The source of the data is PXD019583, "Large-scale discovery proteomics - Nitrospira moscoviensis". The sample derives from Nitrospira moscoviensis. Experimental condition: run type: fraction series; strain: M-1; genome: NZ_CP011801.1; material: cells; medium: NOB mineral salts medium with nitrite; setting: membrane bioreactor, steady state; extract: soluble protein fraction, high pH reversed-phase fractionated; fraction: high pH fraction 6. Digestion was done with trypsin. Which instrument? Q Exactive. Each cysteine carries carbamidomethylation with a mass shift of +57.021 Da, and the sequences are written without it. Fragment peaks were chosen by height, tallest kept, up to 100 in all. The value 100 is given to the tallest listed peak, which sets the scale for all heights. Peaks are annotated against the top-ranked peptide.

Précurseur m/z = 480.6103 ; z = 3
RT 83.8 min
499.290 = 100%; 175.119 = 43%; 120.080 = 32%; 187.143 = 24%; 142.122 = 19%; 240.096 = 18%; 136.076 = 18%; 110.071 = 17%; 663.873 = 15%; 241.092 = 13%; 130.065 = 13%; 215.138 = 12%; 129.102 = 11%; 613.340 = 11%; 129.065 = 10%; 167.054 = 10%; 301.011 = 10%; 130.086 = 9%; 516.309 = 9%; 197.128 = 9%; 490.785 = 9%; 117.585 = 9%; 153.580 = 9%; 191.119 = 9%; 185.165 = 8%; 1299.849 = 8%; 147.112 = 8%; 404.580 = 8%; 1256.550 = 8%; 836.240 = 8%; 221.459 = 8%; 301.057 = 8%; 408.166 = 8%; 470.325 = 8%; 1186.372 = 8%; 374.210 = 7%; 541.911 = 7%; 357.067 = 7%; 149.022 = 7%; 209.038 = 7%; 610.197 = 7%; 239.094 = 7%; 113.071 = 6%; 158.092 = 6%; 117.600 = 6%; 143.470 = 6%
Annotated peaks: [(175.119, "y1"), (516.309, "y4"), (499.290, "y8^2"), (613.340, "y10^2"), (663.873, "y11^2"), (215.138, "b2"), (158.092, "y1-NH3"), (490.785, "y8-NH3^2"), (197.128, "b2-H2O"), (187.143, "a2")]
Peptide: LTLDPLRDLIDR (90%)
Modified residues: none; Monoisotopic mass: 1438.8144 Da; Error: -3.7 ppm; Share of listed intensity explained: 40%; Bond coverage: 5 of 11; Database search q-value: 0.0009; Organism: Nitrospira moscoviensis; Stretches of unproven order: L3-D4, P5-D8, L9-D11